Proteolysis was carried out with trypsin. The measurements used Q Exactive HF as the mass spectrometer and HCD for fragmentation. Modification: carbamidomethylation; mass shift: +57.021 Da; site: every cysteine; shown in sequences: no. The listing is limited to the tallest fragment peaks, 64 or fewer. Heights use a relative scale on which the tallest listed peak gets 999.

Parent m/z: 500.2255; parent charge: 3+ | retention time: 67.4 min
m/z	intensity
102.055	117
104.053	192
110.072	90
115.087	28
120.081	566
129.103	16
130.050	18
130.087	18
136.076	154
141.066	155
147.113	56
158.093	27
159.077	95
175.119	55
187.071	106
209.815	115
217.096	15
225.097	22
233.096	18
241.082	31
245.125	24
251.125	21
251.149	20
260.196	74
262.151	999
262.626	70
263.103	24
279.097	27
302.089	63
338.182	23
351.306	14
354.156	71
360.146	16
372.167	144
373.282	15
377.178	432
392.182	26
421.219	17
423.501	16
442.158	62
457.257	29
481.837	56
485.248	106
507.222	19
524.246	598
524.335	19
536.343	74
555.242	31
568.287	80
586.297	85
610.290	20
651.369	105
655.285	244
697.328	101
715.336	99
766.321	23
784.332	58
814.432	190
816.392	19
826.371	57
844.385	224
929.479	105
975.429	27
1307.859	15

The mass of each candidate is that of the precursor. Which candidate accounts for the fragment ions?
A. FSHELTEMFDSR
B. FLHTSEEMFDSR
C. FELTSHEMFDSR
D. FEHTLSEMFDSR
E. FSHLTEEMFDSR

E - FSHLTEEMFDSR. How many b and y ions does each candidate match? 11 for A, 11 for B, 11 for C, 10 for D and 13 for E.

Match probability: 99%
Peak labels:
175.119	y1 +R
262.151	y2 +S
377.178	y3 +D
524.246	y4 +F
262.626	y4²⁺
655.285	y5 +M
784.332	y6 +E
372.167	b3 +FSH
485.248	b4 +L
586.297	b5 +T
715.336	b6 +E
844.385	b7 +E
975.429	b8 +M
158.093	y1-NH3
245.125	y2-NH3
360.146	y3-NH3
507.222	y4-NH3
766.321	y6-H2O
555.242	y9-H2O²⁺
217.096	b2-H2O
354.156	b3-H2O
568.287	b5-H2O
697.328	b6-H2O
826.371	b7-H2O
457.257	a4
816.392	a7
225.097	int(SH)
251.149	int(HL)
263.103	int(FD)
338.182	int(SHL)
102.055	E immonium
104.053	M immonium
110.072	H immonium
120.081	F immonium
Probable co-eluting peptide: ADYDYLIK/2 at m/z 500.75, with y1 147.113, b2 187.071, y2 260.196, y3 373.282, y4 536.343, y5 651.369, y6 814.432